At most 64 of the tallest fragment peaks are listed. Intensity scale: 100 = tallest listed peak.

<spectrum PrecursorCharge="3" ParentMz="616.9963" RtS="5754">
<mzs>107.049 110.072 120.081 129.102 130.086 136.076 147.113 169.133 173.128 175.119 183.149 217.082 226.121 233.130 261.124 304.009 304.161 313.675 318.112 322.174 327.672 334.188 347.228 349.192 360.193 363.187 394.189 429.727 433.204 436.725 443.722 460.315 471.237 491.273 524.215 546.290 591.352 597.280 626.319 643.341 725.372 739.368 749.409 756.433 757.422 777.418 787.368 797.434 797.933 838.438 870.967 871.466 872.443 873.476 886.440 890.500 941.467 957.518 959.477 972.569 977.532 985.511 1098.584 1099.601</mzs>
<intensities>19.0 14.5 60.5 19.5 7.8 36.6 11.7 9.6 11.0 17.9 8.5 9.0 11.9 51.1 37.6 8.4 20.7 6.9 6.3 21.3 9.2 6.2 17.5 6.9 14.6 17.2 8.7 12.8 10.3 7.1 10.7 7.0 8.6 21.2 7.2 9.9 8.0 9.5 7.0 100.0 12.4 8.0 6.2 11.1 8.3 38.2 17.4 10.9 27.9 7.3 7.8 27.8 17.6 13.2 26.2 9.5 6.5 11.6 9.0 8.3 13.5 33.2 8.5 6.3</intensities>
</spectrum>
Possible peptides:
  KPQHYAFSLGEMISLK	0.99
Monoisotopic mass: 1847.9604 Da
Precursor error: +3.6 ppm
Explained intensity: 37%
Backbone bonds with an ion: 10 of 15
Protein's organism: Helicobacter cinaedi
Observed mass: 1847.967 Da
Stretches of unproven order: K1-H4, G10-E11, S14-L15
Fragment ions: 120.081 [imm. F] | 777.418 [y7] | 136.076 [imm. Y] | 491.273 [b4] | 129.102 [y1-H2O] | 872.443 [b7] | 347.228 [y3] | 363.187 [b6++] | 110.072 [imm. H] | 977.532 [y9] | 873.476 [y8-NH3] | 725.372 [b6] | 147.113 [y1] | 597.280 [int. PQHYA] | 890.500 [y8] | 327.672 [b5++] | 959.477 [b8] | 471.237 [b8-H2O++] | 591.352 [y5] | 130.086 [y1-NH3] | 436.725 [b7++] | 460.315 [y4] | 941.467 [b8-H2O] | 318.112 [int. GEM]

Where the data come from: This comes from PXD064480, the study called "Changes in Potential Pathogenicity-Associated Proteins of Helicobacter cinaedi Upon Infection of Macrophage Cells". Organism: Helicobacter cinaedi CCUG 18818 = ATCC BAA-847. Conditions of this sample: strain: ATCC BAA-847. The proteins underwent trypsin digestion. The instrument was Q Exactive HF.